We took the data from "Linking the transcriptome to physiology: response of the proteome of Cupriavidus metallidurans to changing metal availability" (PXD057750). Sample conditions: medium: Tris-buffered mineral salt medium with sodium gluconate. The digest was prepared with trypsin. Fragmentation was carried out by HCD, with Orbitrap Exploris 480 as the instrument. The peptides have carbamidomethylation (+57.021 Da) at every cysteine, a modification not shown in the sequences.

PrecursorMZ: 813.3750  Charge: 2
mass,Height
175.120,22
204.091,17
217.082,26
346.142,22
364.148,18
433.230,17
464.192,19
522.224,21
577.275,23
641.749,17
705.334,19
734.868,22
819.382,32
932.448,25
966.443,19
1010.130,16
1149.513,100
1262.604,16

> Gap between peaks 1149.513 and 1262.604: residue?
A gap of 113.091 fits leucine or isoleucine (L/I), residue mass 113.084.

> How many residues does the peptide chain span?
13 residues long.

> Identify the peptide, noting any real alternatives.
ESFIGCLNQLCER
Probability: 99%

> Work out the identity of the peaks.
175.120 is y1, 217.082 is b2, 346.142 is b3-H2O, 364.148 is b3, 464.192 is y3, 577.275 is y4, 705.334 is y5, 819.382 is y6, 932.448 is y7, 1149.513 is y9, 1262.604 is y10

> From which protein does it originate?
DUF6630 domain-containing protein (Rmet_5570, Q1LBP7), residues 74 to 86.